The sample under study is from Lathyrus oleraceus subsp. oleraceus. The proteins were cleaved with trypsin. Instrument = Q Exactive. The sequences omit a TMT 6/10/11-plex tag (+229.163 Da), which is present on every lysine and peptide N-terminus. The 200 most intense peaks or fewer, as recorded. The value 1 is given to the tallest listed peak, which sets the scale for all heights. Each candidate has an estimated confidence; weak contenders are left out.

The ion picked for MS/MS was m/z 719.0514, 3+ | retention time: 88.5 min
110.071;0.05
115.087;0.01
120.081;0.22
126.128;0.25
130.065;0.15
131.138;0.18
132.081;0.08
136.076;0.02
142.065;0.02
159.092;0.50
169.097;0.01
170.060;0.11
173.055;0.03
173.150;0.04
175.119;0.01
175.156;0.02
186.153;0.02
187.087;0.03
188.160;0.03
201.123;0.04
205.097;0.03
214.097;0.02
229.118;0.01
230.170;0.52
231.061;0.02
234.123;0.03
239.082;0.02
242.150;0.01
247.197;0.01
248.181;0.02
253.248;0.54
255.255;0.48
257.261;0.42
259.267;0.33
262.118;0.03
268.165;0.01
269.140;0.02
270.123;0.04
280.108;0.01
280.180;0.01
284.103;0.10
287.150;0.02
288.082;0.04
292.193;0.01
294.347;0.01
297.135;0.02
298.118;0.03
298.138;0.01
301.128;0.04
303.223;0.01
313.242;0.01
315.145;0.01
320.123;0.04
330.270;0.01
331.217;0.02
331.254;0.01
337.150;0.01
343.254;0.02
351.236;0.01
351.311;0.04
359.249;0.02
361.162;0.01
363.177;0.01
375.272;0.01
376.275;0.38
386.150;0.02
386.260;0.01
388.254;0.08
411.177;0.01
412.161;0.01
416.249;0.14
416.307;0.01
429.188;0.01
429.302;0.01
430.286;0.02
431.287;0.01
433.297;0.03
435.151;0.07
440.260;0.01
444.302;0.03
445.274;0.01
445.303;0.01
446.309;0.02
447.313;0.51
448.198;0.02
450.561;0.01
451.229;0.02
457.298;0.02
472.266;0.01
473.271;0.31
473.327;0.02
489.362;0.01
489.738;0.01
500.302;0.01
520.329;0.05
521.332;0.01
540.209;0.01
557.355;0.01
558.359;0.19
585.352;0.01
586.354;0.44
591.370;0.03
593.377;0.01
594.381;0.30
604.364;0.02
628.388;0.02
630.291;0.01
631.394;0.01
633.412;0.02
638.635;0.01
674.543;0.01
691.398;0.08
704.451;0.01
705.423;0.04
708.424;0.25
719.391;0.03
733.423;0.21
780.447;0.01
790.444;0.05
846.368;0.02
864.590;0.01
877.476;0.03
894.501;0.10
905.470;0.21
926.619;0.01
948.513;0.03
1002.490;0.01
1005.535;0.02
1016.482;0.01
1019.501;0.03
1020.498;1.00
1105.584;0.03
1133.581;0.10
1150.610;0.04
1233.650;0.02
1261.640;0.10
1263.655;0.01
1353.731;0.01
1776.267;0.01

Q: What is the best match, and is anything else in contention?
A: {"WGIFGDDIQWNFAK": "99%"}

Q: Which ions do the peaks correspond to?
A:
- b7, 1020.50
- intact tag, 230.17
- y2, 447.31
- imm W, 159.09
- b3, 586.35
- y1, 376.28
- b2, 473.27
- y3, 594.38
- y4, 708.42
- reporter ion, 126.13
- imm F, 120.08
- b6, 905.47
- b4, 733.42
- a3, 558.36
- reporter ion, 131.14
- b1, 416.25
- b9, 1261.64
- b8, 1133.58
- y5, 894.50
- y4-NH3, 691.40
- a1, 388.25
- FGDD internal, 435.15
- b5, 790.44
- DI-CO internal, 201.12
- a4, 705.42
- GDD internal, 288.08
- WN internal, 301.13
- FGD internal, 320.12
- GD internal, 173.06
- FG internal, 205.10
- y5-NH3, 877.48
- a8, 1105.58
- NF-CO internal, 234.12
- NF internal, 262.12
- y2-NH3, 430.29
- y8-NH3, 1233.65
- QW-CO internal, 287.15
- WNF internal, 448.20
- y6-NH3, 1005.54
- DD internal, 231.06
- y1-NH3, 359.25
- b7-H2O, 1002.49
- IQ internal, 242.15
- DI internal, 229.12
- QWN internal, 429.19
- a2, 445.27
- y2-H2O, 429.30
- QW internal, 315.15
- y2-NH3+i, 431.29

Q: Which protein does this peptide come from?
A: Glutathione peroxidase (KIW84_070886, A0A9D4VI11, Pisum sativum), residues 124 to 137.